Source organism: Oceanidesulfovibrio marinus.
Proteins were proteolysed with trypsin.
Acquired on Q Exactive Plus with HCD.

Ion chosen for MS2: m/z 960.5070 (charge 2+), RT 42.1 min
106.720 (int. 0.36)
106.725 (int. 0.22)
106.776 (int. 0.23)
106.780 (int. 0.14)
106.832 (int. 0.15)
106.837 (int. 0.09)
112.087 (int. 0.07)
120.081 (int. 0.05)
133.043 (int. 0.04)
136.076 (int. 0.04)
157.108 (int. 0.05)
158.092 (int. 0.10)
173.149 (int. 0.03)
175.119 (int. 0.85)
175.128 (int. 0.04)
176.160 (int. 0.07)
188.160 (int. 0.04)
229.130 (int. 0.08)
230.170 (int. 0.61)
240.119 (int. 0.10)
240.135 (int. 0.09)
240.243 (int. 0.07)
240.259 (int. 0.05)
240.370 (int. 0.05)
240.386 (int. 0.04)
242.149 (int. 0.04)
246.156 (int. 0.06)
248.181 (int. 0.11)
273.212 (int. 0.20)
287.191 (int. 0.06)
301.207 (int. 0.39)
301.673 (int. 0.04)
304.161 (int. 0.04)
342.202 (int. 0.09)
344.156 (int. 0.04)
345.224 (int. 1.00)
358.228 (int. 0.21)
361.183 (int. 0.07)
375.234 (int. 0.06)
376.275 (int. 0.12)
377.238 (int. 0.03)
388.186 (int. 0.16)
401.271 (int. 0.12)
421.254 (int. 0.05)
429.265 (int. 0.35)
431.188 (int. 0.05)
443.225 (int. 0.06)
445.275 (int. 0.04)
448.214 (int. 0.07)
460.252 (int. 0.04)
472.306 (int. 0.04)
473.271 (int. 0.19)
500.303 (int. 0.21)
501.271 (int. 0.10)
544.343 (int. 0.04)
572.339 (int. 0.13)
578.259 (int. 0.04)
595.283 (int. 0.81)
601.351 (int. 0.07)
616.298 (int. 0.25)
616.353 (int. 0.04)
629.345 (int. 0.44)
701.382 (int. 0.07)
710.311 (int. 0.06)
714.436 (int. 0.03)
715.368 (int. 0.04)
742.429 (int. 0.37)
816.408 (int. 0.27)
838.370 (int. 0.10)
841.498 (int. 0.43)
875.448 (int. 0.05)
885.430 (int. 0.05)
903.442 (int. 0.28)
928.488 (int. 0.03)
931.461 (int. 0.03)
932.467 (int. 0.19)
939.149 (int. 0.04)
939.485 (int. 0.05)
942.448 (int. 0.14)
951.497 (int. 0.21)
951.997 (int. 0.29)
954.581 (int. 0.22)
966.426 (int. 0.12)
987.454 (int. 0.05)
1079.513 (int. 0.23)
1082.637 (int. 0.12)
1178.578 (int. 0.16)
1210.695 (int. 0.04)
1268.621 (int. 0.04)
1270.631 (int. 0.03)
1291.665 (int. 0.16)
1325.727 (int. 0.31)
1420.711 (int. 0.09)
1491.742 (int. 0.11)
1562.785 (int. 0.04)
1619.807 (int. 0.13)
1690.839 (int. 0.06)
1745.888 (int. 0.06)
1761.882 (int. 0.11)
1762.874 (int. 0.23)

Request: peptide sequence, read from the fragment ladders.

For the precursor at m/z 960.5070 in charge state 2+, the neutral mass is 1918.999 Da.

y series (read from the C-terminus; start 19.018, water plus a proton):
y1 175.119: +156.101 = R
y2 304.161: +129.042 = E
y3 361.183: +57.022 = G
y4 448.214: +87.031 = S
y5 595.283: +147.069 = F
y6 710.311: +115.028 = D
y7 838.370: +128.059 = Q
y8 966.426: +128.056 = Q
y9 1079.513: +113.087 = L/I
y10 1178.578: +99.065 = V
y11 1291.665: +113.087 = L/I
y12 1420.711: +129.046 = E
y13 1491.742: +71.031 = A
y14 1562.785: +71.043 = A
y15 1619.807: +57.022 = G
From the final y ion to the whole peptide (MH+): 300.20 = A with the terminal +229.16

b-ion series, N-terminus onward, starting at 1.007 (a proton):
b1 301.207: +300.200 = A with the terminal +229.16
b2 358.228: +57.021 = G
b3 429.265: +71.037 = A
b4 500.303: +71.038 = A
b5 629.345: +129.042 = E
b6 742.429: +113.084 = L/I
b7 841.498: +99.069 = V
b8 954.581: +113.083 = L/I
b9 1082.637: +128.056 = Q
b10 1210.695: +128.058 = Q
b11 1325.727: +115.032 = D
b ion 1745.888: +420.161 = a gap of unknown composition
From the final b ion to the whole peptide (MH+ minus water): 156.11 = R

We match the spectrum to [TMT6plex]-AGAAELVLQQDFSGER, calculated mass 1918.995 Da. The mass differences alone cannot distinguish L from I.

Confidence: 99%
Explained peaks: {"y1": 175.119, "y5": 595.283, "tag ion": 230.170, "b5": 629.345, "b7": 841.498, "b1": 301.207, "b6": 742.429, "b3": 429.265, "b11": 1325.727, "prec-NH3++": 951.997, "y9": 1079.513, "b8": 954.581, "b4": 500.303, "prec-H2O++": 951.497, "b2": 358.228, "a1": 273.212, "y11": 1291.665, "y10": 1178.578, "y15": 1619.807, "y8": 966.426, "a3": 401.271, "b9": 1082.637, "y13": 1491.742, "y1-NH3": 158.092, "y7": 838.370, "y12": 1420.711, "ELV internal": 342.202, "y3": 361.183, "R-NH3 immonium": 112.087, "y4": 448.214, "a5": 601.351, "b15": 1745.888, "y6": 710.311, "y1-H2O": 157.108, "y4-NH3": 431.188, "F immonium": 120.081, "y5-NH3": 578.259, "y3-NH3": 344.156, "LQ internal": 242.149, "y14": 1562.785, "b10": 1210.695, "a4": 472.306, "y2": 304.161, "a6": 714.436}